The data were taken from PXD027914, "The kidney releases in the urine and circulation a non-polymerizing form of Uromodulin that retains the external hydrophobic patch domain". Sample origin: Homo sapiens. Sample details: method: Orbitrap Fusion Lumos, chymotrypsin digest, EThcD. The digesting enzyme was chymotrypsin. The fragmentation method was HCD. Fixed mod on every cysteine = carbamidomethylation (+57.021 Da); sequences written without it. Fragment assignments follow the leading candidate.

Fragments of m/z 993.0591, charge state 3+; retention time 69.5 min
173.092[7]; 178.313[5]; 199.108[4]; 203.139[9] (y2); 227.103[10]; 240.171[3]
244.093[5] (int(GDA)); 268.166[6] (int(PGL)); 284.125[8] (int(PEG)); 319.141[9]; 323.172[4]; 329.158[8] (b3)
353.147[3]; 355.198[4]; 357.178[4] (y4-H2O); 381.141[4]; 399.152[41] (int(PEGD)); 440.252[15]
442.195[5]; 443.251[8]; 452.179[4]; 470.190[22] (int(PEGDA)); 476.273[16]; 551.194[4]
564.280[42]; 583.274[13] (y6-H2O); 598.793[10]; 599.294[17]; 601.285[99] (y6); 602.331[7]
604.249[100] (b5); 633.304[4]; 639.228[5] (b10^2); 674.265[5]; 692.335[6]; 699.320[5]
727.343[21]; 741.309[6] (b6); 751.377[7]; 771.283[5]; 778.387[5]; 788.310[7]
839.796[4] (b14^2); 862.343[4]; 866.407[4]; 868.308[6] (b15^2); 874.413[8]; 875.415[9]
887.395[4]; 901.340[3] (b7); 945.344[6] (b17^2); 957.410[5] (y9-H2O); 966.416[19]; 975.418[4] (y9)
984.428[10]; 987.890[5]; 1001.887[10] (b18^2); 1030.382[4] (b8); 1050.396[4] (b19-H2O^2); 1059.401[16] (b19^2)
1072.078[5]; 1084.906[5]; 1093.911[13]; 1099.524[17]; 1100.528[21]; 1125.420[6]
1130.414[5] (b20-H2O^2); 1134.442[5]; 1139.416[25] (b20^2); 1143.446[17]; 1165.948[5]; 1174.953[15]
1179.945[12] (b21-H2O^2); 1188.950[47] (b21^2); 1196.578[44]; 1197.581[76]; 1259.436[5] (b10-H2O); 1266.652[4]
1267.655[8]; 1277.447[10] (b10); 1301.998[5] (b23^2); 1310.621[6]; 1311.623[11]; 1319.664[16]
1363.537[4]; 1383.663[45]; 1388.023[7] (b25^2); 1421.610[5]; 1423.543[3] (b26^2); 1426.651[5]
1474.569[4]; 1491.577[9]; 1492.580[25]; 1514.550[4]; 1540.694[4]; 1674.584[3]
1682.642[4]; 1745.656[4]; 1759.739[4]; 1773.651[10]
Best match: RGDGW[Dioxidation]HCECSPGSCGPGLDCVPEGDAL - fairly confident
Modifications: dioxidation on W5 | Chemical formula: C118H177N37O46S4 | Monoisotopic mass: 2976.1531 Da | Protein match: Uromodulin (UMOD, P07911) | Species: Homo sapiens | Precursor neutral mass: 2976.155 Da